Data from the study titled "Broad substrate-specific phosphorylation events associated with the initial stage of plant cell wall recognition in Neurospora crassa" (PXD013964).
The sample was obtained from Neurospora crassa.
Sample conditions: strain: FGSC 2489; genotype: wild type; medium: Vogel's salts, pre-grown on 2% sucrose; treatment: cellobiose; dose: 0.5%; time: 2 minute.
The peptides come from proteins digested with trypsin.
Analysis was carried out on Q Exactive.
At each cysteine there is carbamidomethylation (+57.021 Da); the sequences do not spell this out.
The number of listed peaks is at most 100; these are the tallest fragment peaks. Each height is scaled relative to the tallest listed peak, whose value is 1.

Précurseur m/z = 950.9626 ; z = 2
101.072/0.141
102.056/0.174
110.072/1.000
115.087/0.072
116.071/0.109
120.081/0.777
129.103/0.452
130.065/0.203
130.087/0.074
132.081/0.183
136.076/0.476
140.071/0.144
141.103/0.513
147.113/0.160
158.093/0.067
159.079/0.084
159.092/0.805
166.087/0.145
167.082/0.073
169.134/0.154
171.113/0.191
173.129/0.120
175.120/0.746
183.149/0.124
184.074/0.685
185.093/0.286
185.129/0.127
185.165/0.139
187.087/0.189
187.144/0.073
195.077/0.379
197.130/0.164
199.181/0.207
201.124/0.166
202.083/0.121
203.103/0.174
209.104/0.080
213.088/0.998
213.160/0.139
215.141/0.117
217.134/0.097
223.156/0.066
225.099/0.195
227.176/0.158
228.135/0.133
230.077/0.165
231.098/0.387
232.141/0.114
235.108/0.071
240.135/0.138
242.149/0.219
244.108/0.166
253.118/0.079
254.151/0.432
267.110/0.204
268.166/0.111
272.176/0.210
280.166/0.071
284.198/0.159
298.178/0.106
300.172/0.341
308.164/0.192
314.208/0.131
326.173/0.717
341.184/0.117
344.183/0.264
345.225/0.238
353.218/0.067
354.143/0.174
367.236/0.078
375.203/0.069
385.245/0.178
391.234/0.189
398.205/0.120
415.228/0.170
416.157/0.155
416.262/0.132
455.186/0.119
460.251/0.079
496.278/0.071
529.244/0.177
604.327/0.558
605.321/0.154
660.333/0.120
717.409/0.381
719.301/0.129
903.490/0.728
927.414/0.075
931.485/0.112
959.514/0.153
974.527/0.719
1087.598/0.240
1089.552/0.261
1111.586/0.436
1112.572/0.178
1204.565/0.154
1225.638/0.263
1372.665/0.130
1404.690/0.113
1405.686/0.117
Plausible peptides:
#1 LWNDFNHAWLGMLQR (high)
Modified residues: none
Formula: C88H125N25O21S
Bond coverage: 10 of 14
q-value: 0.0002
Protein match: Uncharacterized protein (NCU03830, Q7S7R3)
Position in protein: 287-301
Taxon: Neurospora crassa
Measured neutral mass: 1899.911 Da
Stretches of unproven order: L1-W2, N3-D4, G11-M12, L13-Q14
Explained peaks: 110.072: immonium H, 159.092: immonium W, 120.081: immonium F, 175.120: y1, 903.490: y7, 974.527: y8, 604.327: y5, 1111.586: y9, 717.409: y6, 300.172: b2, 1225.638: y10, 272.176: a2, 529.244: b4, 416.157: internal WND, 101.072: immonium Q, 416.262: y3, 927.414: b7, 158.093: y1-NH3